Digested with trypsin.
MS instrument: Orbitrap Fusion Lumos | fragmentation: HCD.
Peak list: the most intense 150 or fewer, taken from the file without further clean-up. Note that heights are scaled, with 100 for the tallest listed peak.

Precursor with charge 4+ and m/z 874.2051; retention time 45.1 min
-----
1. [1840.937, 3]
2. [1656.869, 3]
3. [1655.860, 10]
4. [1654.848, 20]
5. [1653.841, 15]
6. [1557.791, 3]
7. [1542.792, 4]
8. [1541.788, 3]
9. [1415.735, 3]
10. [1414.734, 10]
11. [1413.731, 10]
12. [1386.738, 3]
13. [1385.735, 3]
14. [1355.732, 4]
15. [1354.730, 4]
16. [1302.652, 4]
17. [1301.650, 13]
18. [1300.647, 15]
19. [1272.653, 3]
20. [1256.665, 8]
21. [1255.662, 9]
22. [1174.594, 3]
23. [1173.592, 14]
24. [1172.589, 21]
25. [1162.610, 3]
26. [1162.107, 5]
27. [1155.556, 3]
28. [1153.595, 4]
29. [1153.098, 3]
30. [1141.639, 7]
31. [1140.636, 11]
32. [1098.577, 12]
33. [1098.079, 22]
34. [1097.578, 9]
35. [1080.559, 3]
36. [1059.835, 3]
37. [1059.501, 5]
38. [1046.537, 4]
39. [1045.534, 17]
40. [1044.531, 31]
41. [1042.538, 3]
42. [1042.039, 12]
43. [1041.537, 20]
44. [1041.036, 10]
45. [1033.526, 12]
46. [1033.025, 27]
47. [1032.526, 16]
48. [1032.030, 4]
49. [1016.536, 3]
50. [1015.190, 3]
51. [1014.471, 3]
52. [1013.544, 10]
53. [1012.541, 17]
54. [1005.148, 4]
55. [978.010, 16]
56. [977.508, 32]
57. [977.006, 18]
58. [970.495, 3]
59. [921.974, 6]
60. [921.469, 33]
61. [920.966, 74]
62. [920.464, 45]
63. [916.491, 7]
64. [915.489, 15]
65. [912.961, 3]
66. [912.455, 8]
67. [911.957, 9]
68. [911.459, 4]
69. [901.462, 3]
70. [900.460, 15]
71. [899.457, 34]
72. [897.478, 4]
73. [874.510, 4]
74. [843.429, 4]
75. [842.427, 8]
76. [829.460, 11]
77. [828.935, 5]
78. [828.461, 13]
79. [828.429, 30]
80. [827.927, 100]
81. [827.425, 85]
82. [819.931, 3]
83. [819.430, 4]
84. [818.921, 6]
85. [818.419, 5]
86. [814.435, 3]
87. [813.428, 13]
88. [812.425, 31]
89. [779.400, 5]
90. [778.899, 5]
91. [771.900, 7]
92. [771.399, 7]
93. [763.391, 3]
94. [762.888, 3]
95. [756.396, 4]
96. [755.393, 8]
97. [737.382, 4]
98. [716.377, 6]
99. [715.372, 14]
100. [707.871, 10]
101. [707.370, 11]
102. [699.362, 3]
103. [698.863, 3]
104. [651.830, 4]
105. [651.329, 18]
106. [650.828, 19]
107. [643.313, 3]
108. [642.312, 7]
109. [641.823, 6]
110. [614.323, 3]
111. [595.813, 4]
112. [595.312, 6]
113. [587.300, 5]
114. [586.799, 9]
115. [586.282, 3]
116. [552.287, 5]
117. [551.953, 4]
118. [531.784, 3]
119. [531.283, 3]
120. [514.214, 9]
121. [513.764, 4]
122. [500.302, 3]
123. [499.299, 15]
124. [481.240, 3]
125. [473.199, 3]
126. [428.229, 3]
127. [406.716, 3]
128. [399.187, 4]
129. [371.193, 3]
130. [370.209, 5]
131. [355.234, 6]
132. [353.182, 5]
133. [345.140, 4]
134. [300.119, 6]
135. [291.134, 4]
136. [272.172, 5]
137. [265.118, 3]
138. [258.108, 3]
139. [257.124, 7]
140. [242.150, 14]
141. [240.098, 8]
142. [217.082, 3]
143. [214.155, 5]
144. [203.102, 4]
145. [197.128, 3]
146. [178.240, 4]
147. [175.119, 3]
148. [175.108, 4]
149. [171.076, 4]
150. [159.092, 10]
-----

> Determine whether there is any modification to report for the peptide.
None to report.

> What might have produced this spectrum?
TTGARVELSEQQLQLWPSDVDKLSPTDNLPR - 0.99

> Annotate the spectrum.
827.927 y15 2+ iso1
827.425 y15 2+
920.966 y16 2+ iso1
920.464 y16 2+
899.457 y8
921.469 y16 2+ iso2
977.508 y17 2+ iso1
812.425 y7
1044.531 b10
828.429 y15 2+ iso2
1033.025 y18-NH3 2+ iso1
1098.079 y19 2+ iso1
1172.589 b11
1041.537 y18 2+ iso1
1654.848 y15 iso1
650.828 b12 2+
977.006 y17 2+
651.329 b12 2+ iso1
1012.541 y9
1045.534 b10 iso1
978.010 y17 2+ iso2
1032.526 y18-NH3 2+
1300.647 b12
900.460 y8 iso1
499.299 y4
1653.841 y15
915.489 b9
242.150 int(QL)
1173.592 b11 iso1
715.372 b7
1301.650 b12 iso1
813.428 y7 iso1
828.461 b8
1098.577 y19 2+ iso2
1042.039 y18 2+ iso2
1033.526 y18-NH3 2+ iso2
829.460 b8 iso1
1140.636 y10
707.370 b13 2+
1013.544 y9 iso1
707.871 b13 2+ iso1
1414.734 b13 iso1
1041.036 y18 2+
1655.860 y15 iso2
159.092 imm. W
1413.731 b13
586.799 b11 2+
1255.662 y11
911.957 y16-NH3 2+
1097.578 y19 2+
514.214 int(PSDVD)
912.455 y16-NH3 2+ iso1
240.098 int(EQ-H2O)
1256.665 y11 iso1
916.491 b9 iso1
1141.639 y10 iso1
771.399 b14 2+
771.900 b14 2+ iso1
642.312 b12-NH3 2+
257.124 int(QQ)
716.377 b7 iso1
818.921 y15-H2O 2+ iso1
300.119 int(PSD)
355.234 int(LQL)
921.974 y16 2+ iso3
641.823 b12-H2O 2+
778.899 y14 2+
779.400 y14 2+ iso1
214.155 int(QL-CO)
828.935 y15 2+ iso3
587.300 b11 2+ iso1
272.172 y2
552.287 y15 3+ iso1
370.209 int(QQL)
818.419 y15-H2O 2+
911.459 y16-H2O 2+
1354.730 y12
1153.595 y20-NH3 2+ iso1
819.430 y15-H2O 2+ iso2
203.102 b2
399.187 int(PSDV)
1046.537 b10 iso2
551.953 y15 3+
1355.732 y12 iso1
345.140 int(SEQ)
897.478 b9-H2O
651.830 b12 2+ iso2
1032.030 y18-H2O 2+
175.108 a2
1542.792 b14 iso1
1302.652 b12 iso2
513.764 b10-H2O 2+
1541.788 b14
1174.594 b11 iso2
698.863 b13-NH3 2+
428.229 int(QLW)
500.302 y4 iso1
1272.653 a12
175.119 y1
762.888 b14-NH3 2+
1155.556 b11-NH3
1016.536 a10
763.391 b14-NH3 2+ iso1
406.716 y7 2+
901.462 y8 iso2
473.199 int(SEQQ)
217.082 int(SE)
814.435 y7 iso2
1415.735 b13 iso2
1386.738 a13 iso1
258.108 int(EQ)
614.323 y5
1385.735 a13
912.961 y16-NH3 2+ iso2
1153.098 y20-NH3 2+
819.931 y15-H2O 2+ iso3
699.362 b13-NH3 2+ iso1
1042.538 y18 2+ iso3
1656.869 y15 iso3

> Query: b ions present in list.
b2, b7, b8, b9, b10, b11, b12, b13 and b14.